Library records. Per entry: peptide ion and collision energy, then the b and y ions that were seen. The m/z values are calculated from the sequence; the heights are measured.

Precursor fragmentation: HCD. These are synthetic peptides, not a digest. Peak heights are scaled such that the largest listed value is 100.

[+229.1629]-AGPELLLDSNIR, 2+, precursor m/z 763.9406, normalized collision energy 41
1239.6782|3 b10
1226.6740|10 y11
1169.6525|6 y10
1125.6353|2 b9
1072.5997|2 y9
1038.6033|11 b8
943.5571|10 y8
923.5764|5 b7
830.4730|7 y7
810.4922|26 b6
717.3890|6 y6
697.4082|47 b5
604.3049|7 y5
585.3299|7 y10 2+
584.3242|45 b4
489.2780|100 y4
455.2816|3 b3
402.2459|4 y3
358.2288|20 b2
301.2073|31 b1
288.2030|8 y2
175.1190|38 y1

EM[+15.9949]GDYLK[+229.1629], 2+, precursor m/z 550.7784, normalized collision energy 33
824.4716|41 y5
767.4501|8 y4
652.4232|38 y3
612.1970|1 b5
489.3598|69 y2
486.2571|2 y6 2+
449.1337|2 b4
376.2757|100 y1
334.1067|1 b3
277.0853|9 b2

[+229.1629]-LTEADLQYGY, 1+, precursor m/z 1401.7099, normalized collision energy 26
1220.6360|28 b9
1163.6146|65 b8
1059.4629|3 y9
1000.5513|100 b7
872.4927|47 b6
759.4086|77 b5
644.3817|14 b4
573.3445|16 b3
444.3019|6 b2
343.2543|7 b1